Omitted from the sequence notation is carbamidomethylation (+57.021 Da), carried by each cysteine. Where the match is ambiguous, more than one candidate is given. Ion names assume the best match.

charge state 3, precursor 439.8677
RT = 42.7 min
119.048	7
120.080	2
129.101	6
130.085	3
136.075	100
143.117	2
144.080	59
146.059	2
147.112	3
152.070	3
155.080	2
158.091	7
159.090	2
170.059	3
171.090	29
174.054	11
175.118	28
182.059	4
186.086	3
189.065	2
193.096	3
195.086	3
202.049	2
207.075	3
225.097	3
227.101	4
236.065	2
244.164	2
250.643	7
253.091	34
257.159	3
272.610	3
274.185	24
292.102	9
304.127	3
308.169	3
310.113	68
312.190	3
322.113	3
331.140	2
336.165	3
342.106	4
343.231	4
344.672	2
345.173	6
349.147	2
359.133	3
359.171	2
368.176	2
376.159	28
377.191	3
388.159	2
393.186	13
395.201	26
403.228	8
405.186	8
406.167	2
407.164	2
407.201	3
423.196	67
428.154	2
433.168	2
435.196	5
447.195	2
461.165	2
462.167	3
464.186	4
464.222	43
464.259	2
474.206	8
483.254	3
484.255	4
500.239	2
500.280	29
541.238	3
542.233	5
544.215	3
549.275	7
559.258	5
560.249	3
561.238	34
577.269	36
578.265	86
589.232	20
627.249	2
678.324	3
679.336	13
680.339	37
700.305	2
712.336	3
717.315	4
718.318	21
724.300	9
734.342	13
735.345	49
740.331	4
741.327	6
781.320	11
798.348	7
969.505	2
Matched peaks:
y(1) 175.118
y(2) 393.186
y(3) 464.222
y(4) 578.265
y(5) 741.327
y(6) 798.348
b(2) 253.091
b(3) 310.113
b(4) 423.196
b(6) 577.269
b(7) 740.331
y(1)-17 158.091
y(2)-17 376.159
y(3)-17 447.195
y(4)-17 561.238
y(5)-17 724.300
y(6)-17 781.320
b(3)-18 292.102
b(4)-18 405.186
b(6)-18 559.258
a(2) 225.097
a(4) 395.201
a(6) 549.275
a(7) 712.336
internal PG 155.080
internal NA 186.086
internal HG 195.086
internal HGL 308.169
internal YNA 349.147
internal GYNA 406.167
immonium Y 136.075
immonium W 159.090
Shortlist: {"DHGLPGYNAW[+31.9898]R": "high"}
Elemental formula: C58H80N18O18
Precursor error: -6.5 ppm
Share of listed intensity explained: 57%
Bond coverage: 9 of 10
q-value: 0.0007
Order taken from the database: D1-H2

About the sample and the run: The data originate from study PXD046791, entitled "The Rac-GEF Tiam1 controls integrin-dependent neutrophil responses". Taxon: Mus musculus. Sample conditions: material: neutrophils; treatment: fMLP; bait GST-Rac1-G15A; extract: GST-Rac1-G15A pull-down, high-pH reversed-phase fractions. Cleaved with trypsin. Acquisition details: instrument Orbitrap Fusion Lumos, fragmentation HCD.